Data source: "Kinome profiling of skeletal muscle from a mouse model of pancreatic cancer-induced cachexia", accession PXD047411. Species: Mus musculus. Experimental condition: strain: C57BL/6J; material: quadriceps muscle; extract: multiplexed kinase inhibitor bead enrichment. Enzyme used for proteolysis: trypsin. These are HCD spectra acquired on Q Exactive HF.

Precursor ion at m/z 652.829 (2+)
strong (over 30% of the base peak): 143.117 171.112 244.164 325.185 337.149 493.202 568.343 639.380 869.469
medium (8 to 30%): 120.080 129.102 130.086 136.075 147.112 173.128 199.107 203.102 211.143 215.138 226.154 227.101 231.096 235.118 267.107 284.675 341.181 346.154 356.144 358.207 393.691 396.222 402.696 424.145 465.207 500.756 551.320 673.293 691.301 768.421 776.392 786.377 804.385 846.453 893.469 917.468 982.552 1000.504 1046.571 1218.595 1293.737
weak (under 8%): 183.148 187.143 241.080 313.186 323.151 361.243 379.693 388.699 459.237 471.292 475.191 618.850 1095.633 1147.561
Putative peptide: EESLDQLETLK
Confidence: moderate
Measured neutral mass: 1303.643 Da
Ions assigned:
y1-H2O: 129.10
y1-NH3: 130.09
y1: 147.11
a2: 231.10
b2-H2O: 241.08
y3: 361.24
y7: 846.45
y9: 1046.57